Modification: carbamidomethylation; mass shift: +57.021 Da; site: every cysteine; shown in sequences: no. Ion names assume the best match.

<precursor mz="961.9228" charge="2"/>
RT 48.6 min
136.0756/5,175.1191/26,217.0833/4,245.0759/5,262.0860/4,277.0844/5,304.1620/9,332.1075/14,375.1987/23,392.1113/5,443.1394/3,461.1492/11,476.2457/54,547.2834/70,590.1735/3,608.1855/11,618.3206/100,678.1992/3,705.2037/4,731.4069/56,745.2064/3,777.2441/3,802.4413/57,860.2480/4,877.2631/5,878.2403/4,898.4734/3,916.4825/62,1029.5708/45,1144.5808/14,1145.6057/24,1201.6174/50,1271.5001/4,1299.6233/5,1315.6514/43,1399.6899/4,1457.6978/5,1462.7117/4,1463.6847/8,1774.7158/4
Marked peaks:
| m/z | ion |
|---|---|
| 175.1191 | y1 |
| 217.0833 | b2 |
| 245.0759 | int. DE |
| 262.0860 | int. M[+15.9949]N |
| 277.0844 | int. EM[+15.9949] |
| 304.1620 | y2 |
| 332.1075 | b3 |
| 375.1987 | y3 |
| 392.1113 | int. DEM[+15.9949] |
| 443.1394 | b4-H2O |
| 461.1492 | b4 |
| 476.2457 | y4 |
| 547.2834 | y5 |
| 590.1735 | b5-H2O |
| 608.1855 | b5 |
| 618.3206 | y6 |
| 705.2037 | b6-NH3 |
| 731.4069 | y7 |
| 802.4413 | y8 |
| 877.2631 | b8-NH3 |
| 898.4734 | y9-H2O |
| 916.4825 | y9 |
| 1029.5708 | y10 |
| 1144.5808 | y11 |
| 1201.6174 | y12 |
| 1315.6514 | y13 |
| 1462.7117 | y14 |
Leading candidate: TDDEM[+15.9949]NGDLNALAATAER (99%)
Monoisotopic mass: 1921.8323 Da | Precursor mass error: -0.7 ppm | Matched intensity: 90% | Protein: Myotubularin phosphatase domain-containing protein (SMACR_01920, A0A8S8ZGL7) | Location: 660-677 | Species: Sordaria macrospora

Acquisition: Taxonomy: Sordaria macrospora. Sample conditions: strain: R19027 (wild type); genotype: wild type; genome: PRJNA391581; material: mycelium; time: 7 days; medium: BMM liquid medium; method: trypsin digestion, pH 8. Digested with trypsin.